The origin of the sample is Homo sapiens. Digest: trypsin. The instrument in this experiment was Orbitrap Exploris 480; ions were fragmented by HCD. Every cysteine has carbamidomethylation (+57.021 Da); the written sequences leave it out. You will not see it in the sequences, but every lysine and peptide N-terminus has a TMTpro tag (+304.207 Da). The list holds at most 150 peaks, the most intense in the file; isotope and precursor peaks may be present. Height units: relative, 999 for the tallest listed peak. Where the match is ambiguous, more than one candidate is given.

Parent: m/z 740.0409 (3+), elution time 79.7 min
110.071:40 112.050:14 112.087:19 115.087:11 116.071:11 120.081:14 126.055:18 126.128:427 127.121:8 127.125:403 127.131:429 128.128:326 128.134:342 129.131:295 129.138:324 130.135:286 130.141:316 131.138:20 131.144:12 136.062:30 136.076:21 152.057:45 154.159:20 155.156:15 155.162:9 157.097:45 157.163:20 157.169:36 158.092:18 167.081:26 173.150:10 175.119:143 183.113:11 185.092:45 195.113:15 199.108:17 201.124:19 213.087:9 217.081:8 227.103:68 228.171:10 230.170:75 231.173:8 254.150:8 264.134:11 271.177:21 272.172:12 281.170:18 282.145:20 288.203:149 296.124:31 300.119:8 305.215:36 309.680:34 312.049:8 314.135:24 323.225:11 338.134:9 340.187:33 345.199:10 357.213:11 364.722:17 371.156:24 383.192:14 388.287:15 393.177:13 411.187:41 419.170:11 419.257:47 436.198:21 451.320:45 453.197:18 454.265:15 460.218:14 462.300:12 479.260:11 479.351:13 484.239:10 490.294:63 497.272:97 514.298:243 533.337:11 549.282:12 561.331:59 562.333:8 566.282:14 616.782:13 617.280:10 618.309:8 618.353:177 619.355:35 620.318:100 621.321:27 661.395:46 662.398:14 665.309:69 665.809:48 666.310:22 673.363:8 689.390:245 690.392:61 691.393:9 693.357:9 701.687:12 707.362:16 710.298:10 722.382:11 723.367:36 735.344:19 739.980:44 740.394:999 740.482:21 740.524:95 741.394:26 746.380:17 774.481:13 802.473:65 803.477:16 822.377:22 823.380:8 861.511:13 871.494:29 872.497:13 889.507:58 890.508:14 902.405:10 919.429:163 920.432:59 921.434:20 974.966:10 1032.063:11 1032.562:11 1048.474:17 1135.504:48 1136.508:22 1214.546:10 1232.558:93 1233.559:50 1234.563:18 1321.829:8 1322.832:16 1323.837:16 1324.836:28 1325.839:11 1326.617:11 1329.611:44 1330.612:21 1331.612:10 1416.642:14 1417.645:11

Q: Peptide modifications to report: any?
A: No modification to report.

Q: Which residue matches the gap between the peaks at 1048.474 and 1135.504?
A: The separation is 87.030, consistent with serine (S) at residue mass 87.032.

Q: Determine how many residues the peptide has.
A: 19 amino acid residues.

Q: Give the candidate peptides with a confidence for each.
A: NAAGAISPPSEPSDAITCR - 99%

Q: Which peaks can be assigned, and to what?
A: 112.087 is imm R-NH3, 126.128 is reporter ion, 127.121 is reporter ion, 127.125 is reporter ion, 127.131 is reporter ion, 128.128 is reporter ion, 128.134 is reporter ion, 129.131 is reporter ion, 129.138 is reporter ion, 130.135 is reporter ion, 130.141 is reporter ion, 131.138 is reporter ion, 131.144 is reporter ion, 157.097 is internal-SP-CO, 158.092 is y1-NH3, 167.081 is internal-SP-H2O, 175.119 is y1, 183.113 is internal-IS-H2O, 185.092 is internal-SP, 195.113 is internal-PP, 199.108 is internal-EP-CO, 201.124 is internal-IS, 217.081 is internal-SE, 227.103 is internal-EP, 264.134 is internal-SPP-H2O, 282.145 is internal-SPP, 296.124 is internal-PSE-H2O, 300.119 is internal-PSD, 305.215 is whole tag, 314.135 is internal-PSE, 371.156 is internal-PSDA, 411.187 is internal-PPSE, 419.170 is y3-NH3, 419.257 is b1, 436.198 is y3, 460.218 is y8^2+, 462.300 is a2, 484.239 is internal-PSDAI, 490.294 is b2, 533.337 is a3, 549.282 is y4, 561.331 is b3, 562.333 is b3 M+1, 616.782 is y11^2+, 617.280 is y11^2+ M+1, 618.353 is b4, 619.355 is b4 M+1, 620.318 is y5, 621.321 is y5 M+1, 661.395 is a5, 662.398 is a5 M+1, 665.309 is y12^2+, 665.809 is y12^2+ M+1, 666.310 is y12^2+ M+2, 689.390 is b5, 690.392 is b5 M+1, 691.393 is b5 M+2, 735.344 is y6, 774.481 is a6, 802.473 is b6, 803.477 is b6 M+1, 822.377 is y7, 823.380 is y7 M+1, 861.511 is a7, 871.494 is b7-H2O, 872.497 is b7-H2O M+1, 889.507 is b7, 890.508 is b7 M+1, 902.405 is y8-NH3, 919.429 is y8, 920.432 is y8 M+1, 921.434 is y8 M+2, 1048.474 is y9, 1135.504 is y10, 1136.508 is y10 M+1, 1214.546 is y11-H2O, 1232.558 is y11, 1233.559 is y11 M+1, 1234.563 is y11 M+2, 1329.611 is y12, 1330.612 is y12 M+1, 1331.612 is y12 M+2, 1416.642 is y13, 1417.645 is y13 M+1

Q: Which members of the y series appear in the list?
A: y1, y3, y4, y5, y6, y7, y8, y9, y10, y11, y12 and y13.

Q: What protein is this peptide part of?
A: Titin (TTN, Q8WZ42), residues 22362 to 22380.

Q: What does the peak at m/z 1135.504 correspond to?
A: The peak at m/z 1135.504 is the ion y10, which here means the last 10 residues (SEPSDAITCR), charge 1+.

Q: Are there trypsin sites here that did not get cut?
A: There are none.